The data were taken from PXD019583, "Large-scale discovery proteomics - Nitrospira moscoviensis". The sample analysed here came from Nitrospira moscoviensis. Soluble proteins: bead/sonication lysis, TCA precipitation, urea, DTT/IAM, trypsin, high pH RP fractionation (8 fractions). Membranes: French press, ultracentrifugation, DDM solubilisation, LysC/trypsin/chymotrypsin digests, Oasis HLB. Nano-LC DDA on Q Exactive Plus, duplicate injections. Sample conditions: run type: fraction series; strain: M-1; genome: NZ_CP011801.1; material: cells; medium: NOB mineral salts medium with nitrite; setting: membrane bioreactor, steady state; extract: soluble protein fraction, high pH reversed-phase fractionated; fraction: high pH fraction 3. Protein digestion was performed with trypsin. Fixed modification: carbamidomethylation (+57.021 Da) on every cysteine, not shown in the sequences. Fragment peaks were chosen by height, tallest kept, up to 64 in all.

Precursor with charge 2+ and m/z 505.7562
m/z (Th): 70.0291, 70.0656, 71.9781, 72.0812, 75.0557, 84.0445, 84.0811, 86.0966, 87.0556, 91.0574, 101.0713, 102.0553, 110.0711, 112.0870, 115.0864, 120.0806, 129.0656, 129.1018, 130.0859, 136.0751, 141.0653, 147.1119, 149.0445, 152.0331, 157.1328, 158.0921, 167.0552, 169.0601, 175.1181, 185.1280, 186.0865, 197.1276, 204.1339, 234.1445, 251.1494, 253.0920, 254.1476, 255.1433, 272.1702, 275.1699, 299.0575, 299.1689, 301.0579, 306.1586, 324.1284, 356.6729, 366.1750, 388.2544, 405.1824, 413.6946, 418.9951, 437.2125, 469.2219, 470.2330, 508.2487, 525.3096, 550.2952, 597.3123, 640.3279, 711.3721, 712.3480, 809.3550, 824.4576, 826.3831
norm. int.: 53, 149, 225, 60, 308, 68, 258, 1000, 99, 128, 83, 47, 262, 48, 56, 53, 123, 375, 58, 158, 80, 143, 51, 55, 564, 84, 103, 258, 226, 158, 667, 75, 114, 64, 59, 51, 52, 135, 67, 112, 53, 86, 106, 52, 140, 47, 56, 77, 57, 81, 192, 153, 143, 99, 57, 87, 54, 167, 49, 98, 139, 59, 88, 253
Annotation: 175.1181 (y1 +R) | 306.1586 (y2 +M) | 469.2219 (y3 +Y) | 597.3123 (y4 +K) | 712.3480 (y5 +D) | 356.6729 (y5++) | 826.3831 (y6 +N) | 413.6946 (y6++) | 470.2330 (y7++ +L) | 185.1280 (b2 +AL) | 299.1689 (b3 +N) | 158.0921 (y1-NH3) | 809.3550 (y6-NH3) | 405.1824 (y6-NH3++) | 157.1328 (a2) | 84.0811 (K-NH3 immonium) | 86.0966 (L/I immonium) | 87.0556 (N immonium) | 112.0870 (R-NH3 immonium) | 136.0751 (Y immonium)
Suggested sequence: ALNDKYMR
ID confidence: 99%
PTMs: none; Calculated mass: 1009.5015 Da; Mass error: -3.6 ppm; Explained intensity: 41%; Bond coverage: 7 of 7; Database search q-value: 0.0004; Protein match: Protein GrpE (grpE, A0A0K2GD65); Position in protein: 56-63; Species: Nitrospira moscoviensis; Precursor neutral mass: 1009.498 Da